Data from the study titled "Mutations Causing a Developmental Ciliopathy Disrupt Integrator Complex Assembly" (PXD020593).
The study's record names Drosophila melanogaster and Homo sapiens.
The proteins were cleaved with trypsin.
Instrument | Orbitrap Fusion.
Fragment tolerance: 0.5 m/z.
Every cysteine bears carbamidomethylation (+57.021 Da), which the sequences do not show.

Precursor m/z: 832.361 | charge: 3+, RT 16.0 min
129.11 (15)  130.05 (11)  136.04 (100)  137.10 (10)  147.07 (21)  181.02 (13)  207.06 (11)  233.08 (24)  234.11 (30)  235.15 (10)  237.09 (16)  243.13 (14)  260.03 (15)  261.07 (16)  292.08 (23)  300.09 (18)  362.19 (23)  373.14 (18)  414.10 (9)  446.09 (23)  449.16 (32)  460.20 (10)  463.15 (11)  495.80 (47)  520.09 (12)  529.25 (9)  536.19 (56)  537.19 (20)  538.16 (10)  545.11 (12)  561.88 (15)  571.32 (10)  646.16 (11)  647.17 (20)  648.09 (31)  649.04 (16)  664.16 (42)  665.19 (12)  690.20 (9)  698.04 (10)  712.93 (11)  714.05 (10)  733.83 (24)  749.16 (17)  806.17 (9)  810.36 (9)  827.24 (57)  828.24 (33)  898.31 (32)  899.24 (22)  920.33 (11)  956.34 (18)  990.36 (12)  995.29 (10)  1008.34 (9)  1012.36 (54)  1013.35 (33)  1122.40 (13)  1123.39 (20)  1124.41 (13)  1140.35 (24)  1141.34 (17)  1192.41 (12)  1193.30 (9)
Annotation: 147.07 [y1] | 234.11 [y2] | 362.19 [y4] | 449.16 [y5] | 536.19 [y6] | 664.16 [y7] | 827.24 [y8] | 414.10 [y8^2+] | 898.31 [y9] | 1012.36 [y10] | 1140.35 [y11] | 300.09 [b3] | 463.15 [b4] | 520.09 [b5] | 648.09 [b6] | 749.16 [b7] | 806.17 [b8] | 1192.41 [b13] | 129.11 [y1-18] | 646.16 [y7-18] | 647.17 [y7-17] | 810.36 [y8-17] | 995.29 [y10-17] | 1123.39 [y11-17] | 990.36 [b11-17] | 1122.40 [y11-18 or b23-18^2+] | 136.04 [immonium Y] | 537.19 [y6 M+1] | 649.04 [b6 M+1] | 665.19 [y7 M+1] | 828.24 [y8 M+1] | 899.24 [y9 M+1] | 1013.35 [y10 M+1] | 1124.41 [y11-17 M+1] | 1141.34 [y11 M+1] | 1193.30 [b13 M+1]
Proposed peptide: SDPYGQTGGSGNAYQNAYQSSGASK
Confidence: 99%
Alternative assignments: none close
Modified residues: none
Elemental formula: C103H151N31O42
Calculated monoisotopic mass: 2494.0633 Da
Share of listed intensity explained: 68%
From protein: Protein lingerer (lig, Q86S05)
Organism: Drosophila melanogaster
Order taken from the database: S1-P3, G9-A13, G22-A23